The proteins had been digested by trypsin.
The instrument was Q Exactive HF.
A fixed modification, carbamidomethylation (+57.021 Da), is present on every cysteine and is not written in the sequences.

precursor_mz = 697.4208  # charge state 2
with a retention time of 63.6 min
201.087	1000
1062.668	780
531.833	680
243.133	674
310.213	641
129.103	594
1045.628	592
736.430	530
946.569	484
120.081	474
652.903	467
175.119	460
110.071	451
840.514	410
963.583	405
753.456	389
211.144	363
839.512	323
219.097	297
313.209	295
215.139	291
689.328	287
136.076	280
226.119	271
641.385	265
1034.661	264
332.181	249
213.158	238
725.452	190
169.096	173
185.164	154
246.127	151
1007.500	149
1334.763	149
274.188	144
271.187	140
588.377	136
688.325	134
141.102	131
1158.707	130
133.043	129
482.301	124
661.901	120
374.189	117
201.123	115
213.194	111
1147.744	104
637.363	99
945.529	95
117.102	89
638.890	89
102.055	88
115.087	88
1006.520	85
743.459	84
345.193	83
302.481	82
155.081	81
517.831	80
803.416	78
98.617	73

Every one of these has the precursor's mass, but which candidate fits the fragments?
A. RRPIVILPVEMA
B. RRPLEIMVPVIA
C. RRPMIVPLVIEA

C, i.e. RRPMIVPLVIEA. Matched b and y ion counts: 2 for A, 2 for B and 11 for C.

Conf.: very strong, 99%
What each peak is: 219.097 y2 | 332.181 y3 | 641.385 y6 | 313.209 b2 | 753.456 b6 | 963.583 b8 | 482.301 b8 2+ | 1062.668 b9 | 531.833 b9 2+ | 588.377 b10 2+ | 652.903 b11 2+ | 201.087 y2-H2O | 637.363 b5-NH3 | 736.430 b6-NH3 | 946.569 b8-NH3 | 1045.628 b9-NH3 | 1158.707 b10-NH3 | 1034.661 a9 | 185.164 int(IV-CO) | 211.144 int(PL) | 213.158 int(IV) | 215.139 int(IE-CO) | 243.133 int(IE) | 310.213 int(IVP) | 102.055 E immonium